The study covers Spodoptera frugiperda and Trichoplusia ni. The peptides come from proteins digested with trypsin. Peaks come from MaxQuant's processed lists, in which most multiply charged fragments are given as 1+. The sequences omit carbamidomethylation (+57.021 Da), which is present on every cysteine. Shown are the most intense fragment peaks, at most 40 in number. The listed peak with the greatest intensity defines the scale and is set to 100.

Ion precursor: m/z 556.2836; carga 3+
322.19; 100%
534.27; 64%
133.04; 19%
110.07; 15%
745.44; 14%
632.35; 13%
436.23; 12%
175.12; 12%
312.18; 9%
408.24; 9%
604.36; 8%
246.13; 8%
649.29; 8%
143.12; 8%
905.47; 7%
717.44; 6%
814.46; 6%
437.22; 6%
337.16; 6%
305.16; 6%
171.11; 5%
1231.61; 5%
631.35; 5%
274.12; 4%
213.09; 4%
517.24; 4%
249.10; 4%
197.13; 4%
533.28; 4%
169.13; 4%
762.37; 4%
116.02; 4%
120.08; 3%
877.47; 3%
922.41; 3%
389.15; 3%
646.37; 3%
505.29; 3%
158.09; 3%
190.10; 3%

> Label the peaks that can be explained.
y1 +R 175.12; y2 +F 322.19; y3 +D 437.22; y4 +P 534.27; y5 +D 649.29; y7 +CI 922.41; y10 +PVL 1231.61; b2 +VA 171.11; b4 +QH 436.23; b5 +P 533.28; b6 +V 632.35; b7 +L 745.44; b8 +C 905.47; y1-NH3 158.09; y2-NH3 305.16; y4-NH3 517.24; a2 143.12; a4 408.24; a5 505.29; a6 604.36; a7 717.44; a8 877.47; internal-PV-CO 169.13; internal-PV 197.13; internal-DP 213.09; internal-LC-CO 246.13; internal-LC 274.12; internal-AQH 337.16; internal-CID 389.15; immonium H 110.07; immonium F 120.08; immonium C(cam) 133.04

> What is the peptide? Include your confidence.
VAQHPVLCIDPDFR
Certainty: very strong, 99%

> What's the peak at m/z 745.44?
m/z 745.44 is identified as b7, representing the first 7 residues (VAQHPVL), charge 1+.